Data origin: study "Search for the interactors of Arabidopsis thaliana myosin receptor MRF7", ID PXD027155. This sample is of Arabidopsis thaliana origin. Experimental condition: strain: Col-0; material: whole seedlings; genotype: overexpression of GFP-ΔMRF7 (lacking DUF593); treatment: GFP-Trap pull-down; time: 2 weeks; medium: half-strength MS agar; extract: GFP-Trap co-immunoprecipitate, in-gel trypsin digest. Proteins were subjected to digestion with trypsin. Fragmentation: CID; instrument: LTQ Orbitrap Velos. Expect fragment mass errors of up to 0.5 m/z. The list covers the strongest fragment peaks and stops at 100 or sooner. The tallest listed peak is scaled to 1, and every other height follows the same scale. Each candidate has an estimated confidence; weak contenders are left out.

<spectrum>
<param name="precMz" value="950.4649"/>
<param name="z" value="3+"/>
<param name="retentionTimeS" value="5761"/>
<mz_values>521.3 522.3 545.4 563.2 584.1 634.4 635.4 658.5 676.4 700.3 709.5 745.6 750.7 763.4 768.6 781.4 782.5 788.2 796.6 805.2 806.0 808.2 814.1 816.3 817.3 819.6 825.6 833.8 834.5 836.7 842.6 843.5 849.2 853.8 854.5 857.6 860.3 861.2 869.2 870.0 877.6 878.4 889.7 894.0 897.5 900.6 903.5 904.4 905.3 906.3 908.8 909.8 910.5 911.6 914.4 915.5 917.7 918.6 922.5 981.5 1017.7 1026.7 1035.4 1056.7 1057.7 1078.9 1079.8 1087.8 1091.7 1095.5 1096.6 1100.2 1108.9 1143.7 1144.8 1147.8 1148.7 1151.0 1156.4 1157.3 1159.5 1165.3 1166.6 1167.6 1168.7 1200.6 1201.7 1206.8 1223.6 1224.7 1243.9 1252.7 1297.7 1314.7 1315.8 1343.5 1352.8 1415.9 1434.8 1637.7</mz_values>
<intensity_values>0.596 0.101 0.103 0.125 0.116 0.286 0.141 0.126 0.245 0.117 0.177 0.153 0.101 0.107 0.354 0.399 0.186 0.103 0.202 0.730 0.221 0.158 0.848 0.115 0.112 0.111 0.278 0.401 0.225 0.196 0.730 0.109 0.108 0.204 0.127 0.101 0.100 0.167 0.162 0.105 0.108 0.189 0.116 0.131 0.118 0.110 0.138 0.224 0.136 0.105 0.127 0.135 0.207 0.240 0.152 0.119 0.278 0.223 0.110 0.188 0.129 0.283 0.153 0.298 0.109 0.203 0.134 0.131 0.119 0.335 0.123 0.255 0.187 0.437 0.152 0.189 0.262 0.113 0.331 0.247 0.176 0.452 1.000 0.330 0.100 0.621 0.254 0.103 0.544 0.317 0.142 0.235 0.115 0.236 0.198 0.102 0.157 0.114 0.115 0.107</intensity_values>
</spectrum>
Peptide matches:
- HTGPGILSM[+15.9949]ANAGPNTNGSQFFIC[+71.0371]TVK [medium]
Peak labels:
521.3  y4
634.4  y5
781.4  y6
1056.7  y8
1143.7  y9
1200.6  y10
1314.7  y11
814.1  y14(2+)
842.6  y15(2+)
676.4  b7
763.4  b8
981.5  b10
1095.5  b11
1166.6  b12
1223.6  b13
768.6  b16(2+)
825.6  b17(2+)
897.5  b19(2+)
1165.3  b23(2+)
910.5  b9 or y7-H2O
522.3  y4+i
635.4  y5+i
782.5  y6+i
1057.7  y8+i
1096.6  b11+i
1144.8  y9+i
1167.6  b12+i
1201.7  y10+i
1224.7  b13+i
1315.8  y11+i